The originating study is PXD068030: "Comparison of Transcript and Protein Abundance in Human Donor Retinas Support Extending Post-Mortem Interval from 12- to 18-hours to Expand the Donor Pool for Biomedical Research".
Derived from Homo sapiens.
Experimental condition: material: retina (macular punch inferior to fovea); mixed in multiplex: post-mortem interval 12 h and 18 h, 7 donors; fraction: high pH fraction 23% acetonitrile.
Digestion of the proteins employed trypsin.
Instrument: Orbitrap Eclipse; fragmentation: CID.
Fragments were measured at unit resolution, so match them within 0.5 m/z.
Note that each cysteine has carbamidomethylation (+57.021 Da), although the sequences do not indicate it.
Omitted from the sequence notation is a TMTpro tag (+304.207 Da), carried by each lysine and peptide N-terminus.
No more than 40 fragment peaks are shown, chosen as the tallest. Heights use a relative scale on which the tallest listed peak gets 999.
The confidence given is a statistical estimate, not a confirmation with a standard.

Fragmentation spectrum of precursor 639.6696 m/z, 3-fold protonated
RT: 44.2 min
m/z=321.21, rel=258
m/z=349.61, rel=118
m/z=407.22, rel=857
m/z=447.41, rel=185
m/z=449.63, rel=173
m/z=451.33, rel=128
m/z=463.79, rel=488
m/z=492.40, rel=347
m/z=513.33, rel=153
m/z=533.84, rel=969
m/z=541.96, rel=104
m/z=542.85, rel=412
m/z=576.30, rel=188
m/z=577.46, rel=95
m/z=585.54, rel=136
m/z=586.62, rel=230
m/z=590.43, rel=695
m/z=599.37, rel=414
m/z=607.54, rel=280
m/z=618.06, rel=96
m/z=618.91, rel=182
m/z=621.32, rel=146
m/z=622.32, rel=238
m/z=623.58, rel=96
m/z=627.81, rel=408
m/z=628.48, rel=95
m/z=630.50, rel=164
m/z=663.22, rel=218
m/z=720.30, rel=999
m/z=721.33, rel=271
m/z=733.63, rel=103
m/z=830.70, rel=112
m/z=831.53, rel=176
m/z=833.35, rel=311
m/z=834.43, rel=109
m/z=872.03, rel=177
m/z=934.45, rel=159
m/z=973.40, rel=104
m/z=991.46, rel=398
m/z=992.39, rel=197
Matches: {"AHGQDLGTLGSCLQR": 0.99}
Elemental formula: C73[13C]7H134N24[15N]2O26S; Calculated monoisotopic mass: 1915.9859 Da; Precursor error: +0.6 ppm; Intensity explained: 74%; Backbone bonds with an ion: 10 of 14; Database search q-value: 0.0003; Source protein: Collagen alpha-3(IV) chain (COL4A3, Q01955); Order not fixed by the main ion series: A1-H2, G3-Q4, C12-Q14
Fragment annotation:
- y4, 576.30
- y5, 663.22
- y6, 720.30
- y7, 833.35
- y8, 934.45
- y9, 991.46
- b2, 513.33
- b4(2+), 349.61
- b5(2+), 407.22
- b6(2+), 463.79
- b7(2+), 492.40
- b8(2+), 542.85
- b9(2+), 599.37
- b10(2+), 627.81
- b14(2+), 872.03
- b8-H2O(2+), 533.84
- b9-H2O(2+), 590.43
- b10-H2O(2+), 618.91
- y4 iso1, 577.46
- y6 iso1, 721.33
- y7 iso1, 834.43
- y9 iso1, 992.39